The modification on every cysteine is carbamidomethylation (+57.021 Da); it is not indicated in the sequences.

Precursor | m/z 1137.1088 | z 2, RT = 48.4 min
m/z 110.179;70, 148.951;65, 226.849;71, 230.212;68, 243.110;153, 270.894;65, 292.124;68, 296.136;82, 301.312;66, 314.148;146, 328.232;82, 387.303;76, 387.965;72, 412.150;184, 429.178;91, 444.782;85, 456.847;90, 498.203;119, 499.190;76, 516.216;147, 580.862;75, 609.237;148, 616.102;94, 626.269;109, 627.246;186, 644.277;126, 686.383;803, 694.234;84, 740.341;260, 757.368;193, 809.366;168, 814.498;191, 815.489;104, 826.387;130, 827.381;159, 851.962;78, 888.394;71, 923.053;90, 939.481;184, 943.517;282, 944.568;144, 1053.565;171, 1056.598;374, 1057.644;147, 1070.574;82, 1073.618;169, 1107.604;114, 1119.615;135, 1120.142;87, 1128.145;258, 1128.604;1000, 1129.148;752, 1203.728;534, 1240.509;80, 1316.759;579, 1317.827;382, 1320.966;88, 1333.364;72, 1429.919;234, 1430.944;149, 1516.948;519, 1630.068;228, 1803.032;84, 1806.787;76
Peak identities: [(686.38, "y7"), (943.52, "y9 +EK"), (1056.60, "y10 +I"), (1316.76, "y12 +LF"), (815.49, "y15²⁺ +LSI"), (243.11, "b2 +QN"), (314.15, "b3 +A"), (429.18, "b4 +N[Deamidated]"), (296.14, "b3-H2O"), (412.15, "b4-NH3"), (498.20, "b5-H2O"), (627.25, "b6-NH3"), (1128.60, "precursor-NH3²⁺")]
Possible identities:
1) QNAN[Deamidated]SQLSILFIEKPQGGTVK | 85%
2) anything else | 15%
Elemental formula: C100H165N27O33
Protein: Myosin-binding protein C, slow-type (MYBPC1, Q00872)
Location: 50-70
Organism: Homo sapiens
Precursor neutral mass: 2272.203 Da
Stretches of unproven order: Q1-N2, S5-Q6, L7-I9, L10-F11, E13-K14, P15-K21

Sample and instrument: Taxon: Homo sapiens. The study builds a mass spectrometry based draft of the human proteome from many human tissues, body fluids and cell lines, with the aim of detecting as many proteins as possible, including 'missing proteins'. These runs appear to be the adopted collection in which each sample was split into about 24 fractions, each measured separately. The proteins underwent trypsin digestion. Acquired with HCD fragmentation.